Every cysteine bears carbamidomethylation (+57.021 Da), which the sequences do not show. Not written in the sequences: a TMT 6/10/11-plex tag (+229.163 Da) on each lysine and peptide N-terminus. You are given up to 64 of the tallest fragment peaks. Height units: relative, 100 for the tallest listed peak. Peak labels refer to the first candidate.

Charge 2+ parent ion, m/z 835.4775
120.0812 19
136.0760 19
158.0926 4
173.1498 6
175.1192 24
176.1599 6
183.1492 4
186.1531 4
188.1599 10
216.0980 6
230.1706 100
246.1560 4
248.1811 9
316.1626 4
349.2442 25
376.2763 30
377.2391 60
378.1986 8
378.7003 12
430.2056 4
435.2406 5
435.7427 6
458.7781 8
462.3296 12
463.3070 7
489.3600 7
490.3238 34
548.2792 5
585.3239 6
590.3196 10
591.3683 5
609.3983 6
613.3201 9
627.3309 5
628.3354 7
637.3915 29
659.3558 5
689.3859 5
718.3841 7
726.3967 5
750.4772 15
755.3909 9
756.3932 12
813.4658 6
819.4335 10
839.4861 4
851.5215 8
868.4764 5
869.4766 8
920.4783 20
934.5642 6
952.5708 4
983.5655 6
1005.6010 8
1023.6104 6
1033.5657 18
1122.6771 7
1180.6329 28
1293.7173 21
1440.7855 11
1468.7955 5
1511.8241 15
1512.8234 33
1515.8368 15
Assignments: 230.17 -> whole tag, 377.24 -> b1, 490.32 -> b2, 637.39 -> b3, 1180.63 -> y11, 349.24 -> a1, 175.12 -> y1, 1293.72 -> y12, 920.48 -> y9, 120.08 -> immonium F, 1033.57 -> y10, 750.48 -> b4, 462.33 -> a2, 819.43 -> y8, 1005.60 -> b7-H2O, 851.52 -> b5, 1122.68 -> b8, 718.38 -> y7, 1023.61 -> b7, 609.40 -> a3, 934.56 -> b6-H2O, 216.10 -> internal TN, 548.28 -> y5, 430.21 -> y4-NH3, 158.09 -> y1-NH3, 952.57 -> b6, 316.16 -> y3-NH3, 246.16 -> y2
Top candidate: FIFLTTAVTNSAR
ID confidence: confident, 99%
Formula: C74[13C]4H125N18[15N]O21
Monoisotopic mass: 1668.9402 Da
Bond coverage: 10 of 12
Protein match: Vacuolar protein sorting-associated protein 33B (VPS33B, Q9H267)
Position in protein: 595-607
Measured neutral mass: 1668.940 Da

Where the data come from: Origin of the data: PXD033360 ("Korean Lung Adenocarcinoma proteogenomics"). Sample source (organism): Homo sapiens. Enzyme used for proteolysis: trypsin. Measured on Q Exactive (HCD).